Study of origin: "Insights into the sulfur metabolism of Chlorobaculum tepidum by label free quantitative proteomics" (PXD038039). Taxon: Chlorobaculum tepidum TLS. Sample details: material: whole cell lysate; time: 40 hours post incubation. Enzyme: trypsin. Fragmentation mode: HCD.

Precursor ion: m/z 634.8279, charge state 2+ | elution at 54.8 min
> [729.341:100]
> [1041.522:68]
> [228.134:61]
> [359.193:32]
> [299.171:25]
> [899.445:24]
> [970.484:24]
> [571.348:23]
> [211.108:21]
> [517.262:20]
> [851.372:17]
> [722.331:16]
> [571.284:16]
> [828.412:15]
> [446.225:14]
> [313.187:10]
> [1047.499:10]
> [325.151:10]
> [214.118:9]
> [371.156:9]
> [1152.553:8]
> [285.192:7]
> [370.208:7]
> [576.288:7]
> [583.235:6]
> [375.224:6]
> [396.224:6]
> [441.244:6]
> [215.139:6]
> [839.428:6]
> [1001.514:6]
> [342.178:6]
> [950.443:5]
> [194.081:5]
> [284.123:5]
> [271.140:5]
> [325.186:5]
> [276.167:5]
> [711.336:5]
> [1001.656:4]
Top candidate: VQAAAVPDASPDK
ID confidence: 99%
Modifications: none | Chemical formula: C54H89N15O20 | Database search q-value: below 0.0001 | Protein: Uncharacterized protein (CT1429, Q8KCJ2) | Position in protein: 134-146 | Residues whose order the peaks leave open: V1-Q2, P7-D8, P11-K13
Labelled peaks: 211.108 -> b2-NH3 | 214.118 -> int. AAA | 228.134 -> b2 | 271.140 -> int. QAA | 284.123 -> int. PDA | 299.171 -> b3 | 313.187 -> int. AAAV | 342.178 -> int. QAAA | 359.193 -> y3 | 370.208 -> b4 | 371.156 -> int. PDAS | 441.244 -> b5 | 446.225 -> y4 | 517.262 -> y5 | 576.288 -> y12-H2O^2 | 583.235 -> int. PDASPD | 711.336 -> y7-H2O | 729.341 -> y7 | 828.412 -> y8 | 899.445 -> y9 | 970.484 -> y10 | 1041.522 -> y11 | 1152.553 -> y12-NH3
Apparently also in the isolation window: KTSPVQESPVESTEETR (3+), giving 276.167 -> y2 | 722.331 -> y6 | 851.372 -> y7 | 950.443 -> y8 | 1047.499 -> y9